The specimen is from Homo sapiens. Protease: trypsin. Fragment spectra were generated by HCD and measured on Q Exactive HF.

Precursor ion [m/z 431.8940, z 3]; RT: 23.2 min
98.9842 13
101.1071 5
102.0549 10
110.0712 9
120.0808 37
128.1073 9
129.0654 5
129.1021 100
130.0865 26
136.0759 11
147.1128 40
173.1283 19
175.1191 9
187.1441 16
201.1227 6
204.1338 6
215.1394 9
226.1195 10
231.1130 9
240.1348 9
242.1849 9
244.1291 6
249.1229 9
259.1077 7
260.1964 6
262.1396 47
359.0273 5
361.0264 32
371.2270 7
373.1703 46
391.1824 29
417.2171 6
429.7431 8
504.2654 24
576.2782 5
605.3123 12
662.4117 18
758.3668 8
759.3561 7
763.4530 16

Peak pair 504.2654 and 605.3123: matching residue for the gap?
Between the peaks lies a gap of 101.0469, matching threonine (T), for which the residue mass is 101.0477.

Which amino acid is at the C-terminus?
Lysine [K].

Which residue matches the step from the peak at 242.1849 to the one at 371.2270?
That is a gap of 129.0421, so it matches glutamate (E) (residue mass 129.0426).

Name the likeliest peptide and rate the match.
LKEFGNTLEDK - 0.99

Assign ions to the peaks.
101.11: imm(K) | 102.05: imm(E) | 120.08: imm(F) | 129.10: y1-H2O | 130.09: y1-NH3 | 147.11: y1 | 187.14: internal TL-CO | 215.14: internal TL | 242.18: b2 | 244.13: y2-H2O | 262.14: y2 | 371.23: b3 | 373.17: y3-H2O | 391.18: y3 | 504.27: y4 | 605.31: y5 | 758.37: y7-H2O | 759.36: y7-NH3

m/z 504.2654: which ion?
m/z: 504.2654 | Ion: y4 | Description: the last 4 residues (LEDK), charge 1+

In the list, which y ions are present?
y1, y2, y3, y4 and y5.

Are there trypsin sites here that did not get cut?
The peptide has 1, after K2.